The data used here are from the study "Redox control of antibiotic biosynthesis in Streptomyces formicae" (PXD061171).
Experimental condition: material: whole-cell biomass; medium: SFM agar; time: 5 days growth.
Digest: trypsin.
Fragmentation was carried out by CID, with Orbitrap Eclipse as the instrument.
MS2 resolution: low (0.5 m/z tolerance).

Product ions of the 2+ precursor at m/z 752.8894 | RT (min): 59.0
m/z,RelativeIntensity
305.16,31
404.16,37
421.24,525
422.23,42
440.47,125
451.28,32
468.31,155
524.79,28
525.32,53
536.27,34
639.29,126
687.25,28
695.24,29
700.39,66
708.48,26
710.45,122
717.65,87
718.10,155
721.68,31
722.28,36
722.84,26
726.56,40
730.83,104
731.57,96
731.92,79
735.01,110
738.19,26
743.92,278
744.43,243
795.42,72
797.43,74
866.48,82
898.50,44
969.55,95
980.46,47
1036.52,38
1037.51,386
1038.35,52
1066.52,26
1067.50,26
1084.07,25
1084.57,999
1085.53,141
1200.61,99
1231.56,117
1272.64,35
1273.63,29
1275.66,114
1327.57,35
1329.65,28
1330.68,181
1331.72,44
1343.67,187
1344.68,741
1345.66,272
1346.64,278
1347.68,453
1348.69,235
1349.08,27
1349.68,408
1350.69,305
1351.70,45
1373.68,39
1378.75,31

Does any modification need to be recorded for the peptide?
Yes - a TMTpro tag on the N-terminus.

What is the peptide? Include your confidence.
[TMTpro]-YGNASTADFVR
Assignment confidence: firm, 99%
Alternative assignments: n/a

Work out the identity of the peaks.
y3	421.24
y4	536.27
y6	708.48
y7	795.42
y8	866.48
y9	980.46
y10	1037.51
b1	468.31
b2	525.32
b3	639.29
b4	710.45
b5	797.43
b6	898.50
b7	969.55
b8	1084.57
b9	1231.56
b10	1330.68
y3-NH3	404.16
b8-H2O	1066.52
precursor-H2O^2	743.92
y3 M+1	422.23
y10 M+1	1038.35
b8 M+1	1085.53
b10 M+1	1331.72